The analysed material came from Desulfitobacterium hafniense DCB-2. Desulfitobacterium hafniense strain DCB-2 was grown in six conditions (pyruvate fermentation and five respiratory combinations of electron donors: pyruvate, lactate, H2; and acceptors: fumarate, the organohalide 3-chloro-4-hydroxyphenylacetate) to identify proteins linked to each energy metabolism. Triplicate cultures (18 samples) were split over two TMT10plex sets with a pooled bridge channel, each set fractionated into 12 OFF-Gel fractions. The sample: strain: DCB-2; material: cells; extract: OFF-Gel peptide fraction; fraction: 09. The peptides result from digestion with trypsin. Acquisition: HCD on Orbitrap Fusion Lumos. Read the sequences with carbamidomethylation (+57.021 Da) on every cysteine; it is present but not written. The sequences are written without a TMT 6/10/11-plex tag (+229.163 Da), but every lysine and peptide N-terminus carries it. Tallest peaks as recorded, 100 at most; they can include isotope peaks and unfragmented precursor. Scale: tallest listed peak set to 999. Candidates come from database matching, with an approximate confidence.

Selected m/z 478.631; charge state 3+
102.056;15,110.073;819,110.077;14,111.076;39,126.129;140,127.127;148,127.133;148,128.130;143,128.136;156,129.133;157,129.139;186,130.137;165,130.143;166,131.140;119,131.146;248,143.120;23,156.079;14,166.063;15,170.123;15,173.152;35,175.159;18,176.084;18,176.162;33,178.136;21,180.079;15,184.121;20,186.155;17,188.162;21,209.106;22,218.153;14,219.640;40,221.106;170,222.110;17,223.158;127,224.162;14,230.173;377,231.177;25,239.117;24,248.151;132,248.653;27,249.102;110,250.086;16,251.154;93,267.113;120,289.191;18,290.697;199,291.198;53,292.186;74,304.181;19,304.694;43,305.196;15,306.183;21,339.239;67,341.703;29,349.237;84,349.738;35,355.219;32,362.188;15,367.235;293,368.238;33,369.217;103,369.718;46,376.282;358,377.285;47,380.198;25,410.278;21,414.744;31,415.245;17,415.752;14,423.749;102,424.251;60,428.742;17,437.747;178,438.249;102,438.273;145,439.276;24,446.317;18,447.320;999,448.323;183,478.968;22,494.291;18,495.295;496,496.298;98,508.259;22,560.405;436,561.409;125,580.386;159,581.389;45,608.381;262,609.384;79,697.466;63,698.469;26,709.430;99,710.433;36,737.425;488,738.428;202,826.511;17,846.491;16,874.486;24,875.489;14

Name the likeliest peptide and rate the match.
#1 HAGIEHLAK (secure, 99%)

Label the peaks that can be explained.
immonium E = 102.056 | immonium H = 110.073 | immonium H isotope = 111.076 | reporter = 126.129 | reporter = 127.127 | reporter = 127.133 | reporter = 128.130 | reporter = 128.136 | reporter = 129.133 | reporter = 129.139 | reporter = 130.137 | reporter = 130.143 | reporter = 131.140 | reporter = 131.146 | b1^2 = 184.121 | b2^2 = 219.640 | internal HL-28 = 223.158 | internal HL-28 isotope = 224.162 | tag ion = 230.173 | tag ion isotope = 231.177 | internal EH-28 = 239.117 | b3^2 = 248.151 | b3^2 isotope = 248.653 | internal EH-18 = 249.102 | internal HL = 251.154 | internal EH = 267.113 | b4^2 = 304.694 | b4^2 isotope = 305.196 | a1 = 339.239 | y4^2 = 349.237 | y4^2 isotope = 349.738 | internal IEH-18 = 362.188 | b1 = 367.235 | b1 isotope = 368.238 | b5^2 = 369.217 | b5^2 isotope = 369.718 | y1 = 376.282 | y1 isotope = 377.285 | internal IEH = 380.198 | a2 = 410.278 | b6-18^2 = 428.742 | b6^2 = 437.747 | b6^2 isotope = 438.249 | b2 = 438.273 | b2 isotope = 439.276 | y2 = 447.320 | y2 isotope = 448.323 | b7^2 = 494.291 | b3 = 495.295 | b3 isotope = 496.298 | y3 = 560.405 | y3 isotope = 561.409 | a4 = 580.386 | a4 isotope = 581.389 | b4 = 608.381 | b4 isotope = 609.384 | y4 = 697.466 | y4 isotope = 698.469 | a5 = 709.430 | a5 isotope = 710.433 | b5 = 737.425 | b5 isotope = 738.428 | y5 = 826.511 | a6 = 846.491 | b6 = 874.486 | b6 isotope = 875.489